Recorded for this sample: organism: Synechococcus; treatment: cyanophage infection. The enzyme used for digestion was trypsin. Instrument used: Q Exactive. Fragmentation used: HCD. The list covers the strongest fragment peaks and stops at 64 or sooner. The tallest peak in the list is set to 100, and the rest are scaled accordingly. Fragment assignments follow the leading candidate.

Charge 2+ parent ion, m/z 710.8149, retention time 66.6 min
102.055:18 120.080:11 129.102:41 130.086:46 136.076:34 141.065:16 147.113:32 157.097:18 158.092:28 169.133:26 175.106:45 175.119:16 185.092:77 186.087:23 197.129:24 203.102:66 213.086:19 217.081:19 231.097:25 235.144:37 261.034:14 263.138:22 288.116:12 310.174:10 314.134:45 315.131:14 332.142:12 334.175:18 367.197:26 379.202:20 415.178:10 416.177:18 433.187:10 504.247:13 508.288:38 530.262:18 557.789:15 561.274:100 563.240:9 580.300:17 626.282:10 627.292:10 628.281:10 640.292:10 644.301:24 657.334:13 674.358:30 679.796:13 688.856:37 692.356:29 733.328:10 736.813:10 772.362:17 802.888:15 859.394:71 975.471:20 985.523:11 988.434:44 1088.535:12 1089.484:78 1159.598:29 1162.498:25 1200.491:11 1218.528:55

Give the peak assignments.
147.11 y1, 310.17 y2, 367.20 y3, 530.26 y4, 644.30 y5, 772.36 y6, 859.39 y7, 988.43 y8, 1089.48 y9, 1218.53 y10, 203.10 b2, 332.14 b3, 129.10 y1-H2O, 130.09 y1-NH3, 185.09 b2-H2O, 314.13 b3-H2O, 415.18 b4-H2O, 175.11 a2, 213.09 TE-H2O internal, 217.08 ES internal, 231.10 TE internal, 102.06 imm(E), 136.08 imm(Y)

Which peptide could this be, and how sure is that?
TTETESQNYGYK
How sure: 0.99
Other contenders: nothing close

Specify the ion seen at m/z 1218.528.
The peak at m/z 1218.528 belongs to y10, i.e. the last 10 residues (ETESQNYGYK), charge 1+.

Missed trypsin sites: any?
It has none.